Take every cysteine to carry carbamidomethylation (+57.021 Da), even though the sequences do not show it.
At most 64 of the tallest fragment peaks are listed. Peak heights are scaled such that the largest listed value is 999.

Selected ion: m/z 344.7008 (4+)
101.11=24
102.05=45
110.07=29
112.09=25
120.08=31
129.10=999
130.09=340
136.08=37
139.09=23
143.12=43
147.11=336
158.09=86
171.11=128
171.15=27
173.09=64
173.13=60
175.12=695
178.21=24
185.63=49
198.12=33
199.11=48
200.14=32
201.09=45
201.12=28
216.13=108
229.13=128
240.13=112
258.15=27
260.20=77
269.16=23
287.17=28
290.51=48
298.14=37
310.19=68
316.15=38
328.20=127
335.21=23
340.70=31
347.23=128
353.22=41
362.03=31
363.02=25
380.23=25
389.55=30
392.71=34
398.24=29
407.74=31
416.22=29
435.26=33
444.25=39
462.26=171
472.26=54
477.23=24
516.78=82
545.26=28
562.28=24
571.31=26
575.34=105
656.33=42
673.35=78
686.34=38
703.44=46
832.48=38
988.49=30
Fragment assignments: none made
Best candidate: not identified
Observed mass: 1374.774 Da

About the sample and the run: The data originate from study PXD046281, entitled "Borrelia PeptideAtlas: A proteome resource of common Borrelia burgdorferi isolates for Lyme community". The specimen is from Borreliella burgdorferi.